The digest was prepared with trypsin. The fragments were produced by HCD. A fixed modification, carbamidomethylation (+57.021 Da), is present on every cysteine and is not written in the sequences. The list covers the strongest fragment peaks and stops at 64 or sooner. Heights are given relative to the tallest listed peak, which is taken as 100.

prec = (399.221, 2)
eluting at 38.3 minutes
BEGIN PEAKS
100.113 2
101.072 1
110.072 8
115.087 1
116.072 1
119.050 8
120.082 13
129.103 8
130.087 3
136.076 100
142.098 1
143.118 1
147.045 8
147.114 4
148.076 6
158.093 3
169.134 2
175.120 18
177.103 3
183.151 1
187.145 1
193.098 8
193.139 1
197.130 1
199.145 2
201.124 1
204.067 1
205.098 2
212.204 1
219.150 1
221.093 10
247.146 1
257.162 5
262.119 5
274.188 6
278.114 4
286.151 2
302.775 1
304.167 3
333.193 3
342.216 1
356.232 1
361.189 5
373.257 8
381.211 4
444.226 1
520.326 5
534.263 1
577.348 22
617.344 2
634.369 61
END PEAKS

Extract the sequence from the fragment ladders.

Precursor neutral mass is 796.427 Da (m/z 399.221, charge state 2+).

The y-ion series, read from the C-terminus, with a start of 19.018 (water plus a proton):
y1 175.120: +156.102 = R
y2 274.188: +99.068 = V
y3 373.257: +99.069 = V
y4 520.326: +147.069 = F
y5 577.348: +57.022 = G
y6 634.369: +57.021 = G
From the final y ion to the full peptide (MH+): 163.07 = Y

Series: b; read from: N-terminus; start: a proton (1.007):
b2 221.093: +220.086 = a gap consistent with G + Y
b3 278.114: +57.021 = G

The matched peptide is YGGFVVR, calculated mass 796.423 Da.

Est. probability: 99%
Assignments:
  120.08 immonium F
  136.08 immonium Y
  158.09 y1-NH3
  175.12 y1
  177.10 int(GF-CO)
  193.10 a2
  199.15 int(VV)
  205.10 int(GF)
  219.15 int(FV-CO)
  221.09 b2
  247.15 int(FV)
  257.16 y2-NH3
  262.12 int(GGF)
  274.19 y2
  278.11 b3
  304.17 int(GFV)
  356.23 y3-NH3
  361.19 int(GGFV)
  373.26 y3
  520.33 y4
  577.35 y5
  617.34 y6-NH3
  634.37 y6